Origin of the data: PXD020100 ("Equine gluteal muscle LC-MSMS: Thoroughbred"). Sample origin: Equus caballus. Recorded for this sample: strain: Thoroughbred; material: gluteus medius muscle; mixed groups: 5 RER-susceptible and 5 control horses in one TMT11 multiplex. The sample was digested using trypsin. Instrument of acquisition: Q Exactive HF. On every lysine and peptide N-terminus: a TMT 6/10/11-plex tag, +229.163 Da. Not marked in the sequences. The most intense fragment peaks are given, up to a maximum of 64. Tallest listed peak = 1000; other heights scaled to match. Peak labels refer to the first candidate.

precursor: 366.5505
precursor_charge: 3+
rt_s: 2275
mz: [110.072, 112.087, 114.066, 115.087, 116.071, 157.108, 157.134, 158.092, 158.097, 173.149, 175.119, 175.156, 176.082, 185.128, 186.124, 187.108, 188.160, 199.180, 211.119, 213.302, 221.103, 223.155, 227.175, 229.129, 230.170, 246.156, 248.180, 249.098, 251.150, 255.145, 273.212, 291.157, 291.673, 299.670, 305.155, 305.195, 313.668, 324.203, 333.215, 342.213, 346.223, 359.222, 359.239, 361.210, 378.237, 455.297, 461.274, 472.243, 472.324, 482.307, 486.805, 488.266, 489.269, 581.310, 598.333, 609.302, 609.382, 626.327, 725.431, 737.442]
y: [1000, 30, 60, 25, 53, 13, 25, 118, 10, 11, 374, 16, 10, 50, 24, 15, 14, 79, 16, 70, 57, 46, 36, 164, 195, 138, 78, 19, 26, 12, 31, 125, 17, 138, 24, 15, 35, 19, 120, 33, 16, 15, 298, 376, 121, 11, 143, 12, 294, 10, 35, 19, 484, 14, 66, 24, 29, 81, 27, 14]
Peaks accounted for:
- y1, 175.119
- y2, 246.156
- y3, 359.239
- y4, 472.324
- y5, 609.382
- y5^2, 305.195
- y6, 737.442
- b1, 361.210
- b2, 489.269
- b3, 626.327
- b3^2, 313.668
- y1-H2O, 157.108
- y1-NH3, 158.092
- y2-NH3, 229.129
- y3-NH3, 342.213
- y4-NH3, 455.297
- b2-NH3, 472.243
- b3-NH3, 609.302
- b3-NH3^2, 305.155
- a1, 333.215
- a2, 461.274
- a3, 598.333
- IA-CO internal, 157.134
- IA internal, 185.128
- LI-CO internal, 199.180
- HL-CO internal, 223.155
- LI internal, 227.175
- HL internal, 251.150
- Imm-H, 110.072
- Imm-R-NH3, 112.087
- whole tag, 230.170
Top hit: MQHLIAR, 0.99
Modified residues: only the fixed ones; Calculated mass: 1096.6378 Da; Intensity explained: 80%; Cleavages seen: 6 of 6; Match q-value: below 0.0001; Precursor neutral mass: 1096.630 Da; Residues the ladder does not order: none